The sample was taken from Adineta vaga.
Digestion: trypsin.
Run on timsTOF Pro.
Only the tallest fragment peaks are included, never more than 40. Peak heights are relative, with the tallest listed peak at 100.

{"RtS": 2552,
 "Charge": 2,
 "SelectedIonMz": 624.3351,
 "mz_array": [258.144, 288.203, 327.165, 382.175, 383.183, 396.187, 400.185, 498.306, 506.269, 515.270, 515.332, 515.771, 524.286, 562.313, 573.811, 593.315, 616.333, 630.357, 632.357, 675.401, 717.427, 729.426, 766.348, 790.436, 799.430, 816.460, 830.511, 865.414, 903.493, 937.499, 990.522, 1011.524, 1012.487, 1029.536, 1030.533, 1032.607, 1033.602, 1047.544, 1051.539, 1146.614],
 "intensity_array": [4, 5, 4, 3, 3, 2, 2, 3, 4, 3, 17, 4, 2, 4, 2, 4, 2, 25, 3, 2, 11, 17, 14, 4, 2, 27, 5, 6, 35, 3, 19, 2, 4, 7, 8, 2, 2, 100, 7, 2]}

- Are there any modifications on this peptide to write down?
  Nope.

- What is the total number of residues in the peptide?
  12 residues in total.

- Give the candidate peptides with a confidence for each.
  TVGSSSVDNLLR (99%)

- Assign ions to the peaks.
  258.14 (b3+), 288.20 (y2+), 327.17 (b4-H2O+), 498.31 (y4-NH3+), 515.27 (y10-H2O++), 515.33 (y4+), 573.81 (y11++), 630.36 (y5+), 729.43 (y6+), 799.43 (y7-NH3+), 816.46 (y7+), 903.49 (y8+), 990.52 (y9+), 1029.54 (y10-H2O+), 1030.53 (y10-H2O+ isotope), 1047.54 (y10+), 1146.61 (y11+)
Further peaks fit a co-eluting peptide: SFFVGNYEQR [z=2] - 382.18 (b3+), 766.35 (y6+), 865.41 (y7+), 1012.49 (y8+)